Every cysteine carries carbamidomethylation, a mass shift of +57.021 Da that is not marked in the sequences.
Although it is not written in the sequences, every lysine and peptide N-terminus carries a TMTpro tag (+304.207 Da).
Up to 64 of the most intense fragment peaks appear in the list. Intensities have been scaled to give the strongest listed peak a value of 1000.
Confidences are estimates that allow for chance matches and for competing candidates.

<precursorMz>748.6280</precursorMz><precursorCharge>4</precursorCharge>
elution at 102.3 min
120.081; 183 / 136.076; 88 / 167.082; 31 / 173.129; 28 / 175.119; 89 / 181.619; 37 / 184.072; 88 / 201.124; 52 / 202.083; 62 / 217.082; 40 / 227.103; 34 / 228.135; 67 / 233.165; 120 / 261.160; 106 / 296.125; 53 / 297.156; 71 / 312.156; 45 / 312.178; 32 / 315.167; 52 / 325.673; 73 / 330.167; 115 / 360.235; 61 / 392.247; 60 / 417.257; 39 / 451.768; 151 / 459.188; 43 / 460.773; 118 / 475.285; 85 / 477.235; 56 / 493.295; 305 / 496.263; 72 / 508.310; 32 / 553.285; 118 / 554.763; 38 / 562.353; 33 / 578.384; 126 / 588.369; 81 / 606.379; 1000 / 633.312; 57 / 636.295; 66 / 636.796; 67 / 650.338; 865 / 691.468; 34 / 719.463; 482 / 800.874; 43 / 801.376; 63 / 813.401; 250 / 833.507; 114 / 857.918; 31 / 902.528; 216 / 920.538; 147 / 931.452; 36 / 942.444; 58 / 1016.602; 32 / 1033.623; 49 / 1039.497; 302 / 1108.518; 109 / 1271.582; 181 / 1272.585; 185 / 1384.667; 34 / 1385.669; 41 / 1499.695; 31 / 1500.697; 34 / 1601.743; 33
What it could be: {"STLINSLFLTDLYS(ph)PEYPGPSHR": "firm"}
Formula: C127[13C]7H205N30[15N]2O43P | Calculated mass: 2990.4751 Da | Precursor error: +2.6 ppm | Bond coverage: 15 of 22 | Protein: Septin-7 (Septin7, O55131) | Position in protein: 63-85 | Neutral mass: 2990.483 Da | Residues the ladder does not order: F8-S14, P20-S21
Peaks accounted for:
120.081; 183 (imm F) / 136.076; 88 (imm Y) / 167.082; 31 (unknown) / 173.129; 28 (int(SL-CO)) / 175.119; 89 (y1) / 181.619; 37 (unknown) / 184.072; 88 (int(NS-H2O)) / 201.124; 52 (int(SL)) / 202.083; 62 (int(NS)) / 217.082; 40 (int(TD)) / 227.103; 34 (int(PE)) / 228.135; 67 (int(IN)) / 233.165; 120 (int(LF-CO)) / 261.160; 106 (int(LF)) / 296.125; 53 (unknown) / 297.156; 71 (int(INS-H2O)) / 312.156; 45 (int(LTD-H2O)) / 312.178; 32 (y2) / 315.167; 52 (int(INS)) / 325.673; 73 (y6²⁺) / 330.167; 115 (int(LTD)) / 360.235; 61 (unknown) / 392.247; 60 (b1) / 417.257; 39 (unknown) / 451.768; 151 (unknown) / 459.188; 43 (unknown) / 460.773; 118 (unknown) / 475.285; 85 (b2-H2O) / 477.235; 56 (int(FLTD)) / 493.295; 305 (b2) / 496.263; 72 (y4) / 508.310; 32 (unknown) / 553.285; 118 (y5) / 554.763; 38 (y10-H3PO4²⁺) / 562.353; 33 (unknown) / 578.384; 126 (a3) / 588.369; 81 (b3-H2O) / 606.379; 1000 (b3) / 633.312; 57 (y6-NH3) / 636.295; 66 (y11-H3PO4²⁺) / 636.796; 67 (y11-H3PO4²⁺ 13C) / 650.338; 865 (y6) / 691.468; 34 (a4) / 719.463; 482 (b4) / 800.874; 43 (y14-H3PO4²⁺) / 801.376; 63 (y14-H3PO4²⁺ 13C) / 813.401; 250 (y7) / 833.507; 114 (b5) / 857.918; 31 (unknown) / 902.528; 216 (b6-H2O) / 920.538; 147 (b6) / 931.452; 36 (unknown) / 942.444; 58 (y8) / 1016.602; 32 (b7-NH3) / 1033.623; 49 (b7) / 1039.497; 302 (y9) / 1108.518; 109 (y10-H3PO4) / 1271.582; 181 (y11-H3PO4) / 1272.585; 185 (y11-H3PO4 13C) / 1384.667; 34 (y12-H3PO4) / 1385.669; 41 (y12-H3PO4 13C) / 1499.695; 31 (y13-H3PO4) / 1500.697; 34 (y13-H3PO4 13C) / 1601.743; 33 (unknown)

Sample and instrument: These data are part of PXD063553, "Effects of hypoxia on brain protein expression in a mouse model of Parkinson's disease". Sample from Mus musculus. Experimental condition: strain: C57BL/6J; material: substantia nigra; extract: phosphopeptide enrichment (Fe-NTA); method: TMTpro multiplex, Orbitrap LC-MS/MS; mixed conditions: alpha-synuclein monomer or preformed fibril injection, normoxia (21% oxygen) or hypoxia (11% oxygen). Peptides were generated by digestion with trypsin. Fragmented by HCD.